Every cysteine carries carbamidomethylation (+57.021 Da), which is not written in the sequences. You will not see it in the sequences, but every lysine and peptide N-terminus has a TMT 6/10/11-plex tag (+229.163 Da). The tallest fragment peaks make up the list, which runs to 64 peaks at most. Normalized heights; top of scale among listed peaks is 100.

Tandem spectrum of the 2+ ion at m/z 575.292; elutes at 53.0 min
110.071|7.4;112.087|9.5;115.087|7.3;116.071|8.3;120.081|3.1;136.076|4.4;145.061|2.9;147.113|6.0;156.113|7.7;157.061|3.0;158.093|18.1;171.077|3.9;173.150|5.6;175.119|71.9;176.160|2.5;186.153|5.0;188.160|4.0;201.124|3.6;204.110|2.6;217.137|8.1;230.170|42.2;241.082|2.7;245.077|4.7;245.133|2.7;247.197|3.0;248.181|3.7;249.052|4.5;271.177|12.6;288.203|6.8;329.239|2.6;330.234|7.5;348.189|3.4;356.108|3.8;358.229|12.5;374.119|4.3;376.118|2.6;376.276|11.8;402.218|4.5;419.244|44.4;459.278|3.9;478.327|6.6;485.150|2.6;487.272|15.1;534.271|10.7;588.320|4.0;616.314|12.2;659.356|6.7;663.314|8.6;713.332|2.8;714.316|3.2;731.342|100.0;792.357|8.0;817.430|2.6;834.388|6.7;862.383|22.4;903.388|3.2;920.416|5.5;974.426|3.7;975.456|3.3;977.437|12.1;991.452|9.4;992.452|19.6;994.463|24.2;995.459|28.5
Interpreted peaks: 175.12: y1, 288.20: y2, 419.24: y3, 534.27: y4, 663.31: y5, 792.36: y6, 358.23: b1, 487.27: b2, 616.31: b3, 731.34: b4, 862.38: b5, 158.09: y1-NH3, 271.18: y2-NH3, 402.22: y3-NH3, 713.33: b4-H2O, 714.32: b4-NH3, 330.23: a1, 459.28: a2, 588.32: a3, 834.39: a5, 217.14: int. ML-CO, 245.08: int. ED, 245.13: int. ML, 356.11: int. EED-H2O, 374.12: int. EED, 376.12: int. EDM, 112.09: imm R-NH3, 230.17: intact tag
Best hit: QEEDMLR
Estimated confidence: 99%
Formula: C44[13C]4H81N12[15N]O17S | Theoretical neutral mass: 1148.5699 Da | Backbone bonds with an ion: 6 of 6 | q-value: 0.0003 | Neutral mass: 1148.569 Da | Residues the ladder does not order: none

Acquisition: In terms of species, the sample is from Drosophila melanogaster. Experimental condition: extract: iPOND streptavidin pull-down of EdU-labelled nascent chromatin; multiplexed conditions: EdU pulse and thymidine chase replicates. The sample was digested using trypsin. Fragmentation used: HCD.